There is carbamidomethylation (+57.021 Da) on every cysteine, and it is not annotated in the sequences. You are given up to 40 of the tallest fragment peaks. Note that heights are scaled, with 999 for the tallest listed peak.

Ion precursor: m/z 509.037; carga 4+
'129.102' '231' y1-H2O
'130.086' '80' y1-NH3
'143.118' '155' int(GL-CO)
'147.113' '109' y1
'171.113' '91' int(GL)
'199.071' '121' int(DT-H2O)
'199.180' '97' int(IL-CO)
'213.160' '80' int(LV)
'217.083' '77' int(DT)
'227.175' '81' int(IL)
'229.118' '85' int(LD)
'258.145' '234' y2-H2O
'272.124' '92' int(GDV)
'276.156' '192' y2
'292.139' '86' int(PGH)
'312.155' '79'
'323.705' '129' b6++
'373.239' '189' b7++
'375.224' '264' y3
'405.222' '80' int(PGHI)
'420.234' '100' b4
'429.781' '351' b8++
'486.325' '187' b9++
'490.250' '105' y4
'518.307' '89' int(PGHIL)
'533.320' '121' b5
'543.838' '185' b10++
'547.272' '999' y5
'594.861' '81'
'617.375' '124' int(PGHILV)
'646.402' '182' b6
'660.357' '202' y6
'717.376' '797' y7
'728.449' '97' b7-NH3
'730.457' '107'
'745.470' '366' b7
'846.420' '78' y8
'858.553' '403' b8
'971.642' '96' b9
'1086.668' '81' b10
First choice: KPGHILVLLDTEGLGDVEK (0.99)
Modified residues: none
Theoretical neutral mass: 2032.1205 Da
Intensity explained: 96%
Measured neutral mass: 2032.119 Da
Order not fixed by the main ion series: K1-H4

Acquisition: The sample under study is from Homo sapiens. Enzyme: trypsin. Fragmentation mode: HCD.